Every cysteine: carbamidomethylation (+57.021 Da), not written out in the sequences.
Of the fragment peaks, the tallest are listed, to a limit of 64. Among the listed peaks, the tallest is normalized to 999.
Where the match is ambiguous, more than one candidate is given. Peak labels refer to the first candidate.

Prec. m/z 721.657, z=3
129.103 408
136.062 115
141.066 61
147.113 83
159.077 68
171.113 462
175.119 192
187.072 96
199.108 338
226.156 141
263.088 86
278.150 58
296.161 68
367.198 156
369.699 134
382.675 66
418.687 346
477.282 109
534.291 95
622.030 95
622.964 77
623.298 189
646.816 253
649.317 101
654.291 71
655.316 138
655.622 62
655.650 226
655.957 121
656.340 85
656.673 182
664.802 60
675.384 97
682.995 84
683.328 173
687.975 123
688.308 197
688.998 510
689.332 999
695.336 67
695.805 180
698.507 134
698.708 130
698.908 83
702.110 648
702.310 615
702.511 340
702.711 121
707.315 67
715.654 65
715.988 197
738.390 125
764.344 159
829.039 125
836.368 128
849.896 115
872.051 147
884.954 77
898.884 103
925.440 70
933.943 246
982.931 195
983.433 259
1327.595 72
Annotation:
* 175.119 = y1 +R
* 836.368 = y7
* 418.687 = y7^2
* 695.805 = y13^2
* 898.884 = y16^2 +PKT(ph)
* 982.931 = y18^2 +PA
* 655.622 = y18^3
* 687.975 = y19^3 +P
* 199.108 = b2 +TP
* 296.161 = b3 +P
* 367.198 = b4 +A
* 1327.595 = b13
* 738.390 = y7-98
* 369.699 = y7-98^2
* 646.816 = y13-98^2
* 849.896 = y16-98^2
* 933.943 = y18-98^2
* 278.150 = b3-18
* 675.384 = b7-98
* 171.113 = a2
* 688.998 = precursor-98^3
* 715.654 = precursor-18^3
* 715.988 = precursor-17^3
* 688.308 = int. PKT(ph)PPS
* 655.957 = y18^3 iso1
* 689.332 = precursor-98^3 iso1
* 983.433 = y18^2 iso1
Top hit: TPPAPKT(ph)PPSSGEPPKS(ph)GDR (90%)
Chemical formula: C86H141N25O36P2 | Calculated monoisotopic mass: 2161.9446 Da | Explained intensity: 51% | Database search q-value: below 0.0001 | Species: Homo sapiens | Neutral mass: 2161.949 Da

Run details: Biological source: Homo sapiens. For digestion, trypsin was used. Data were collected with HCD fragmentation on Q Exactive HF.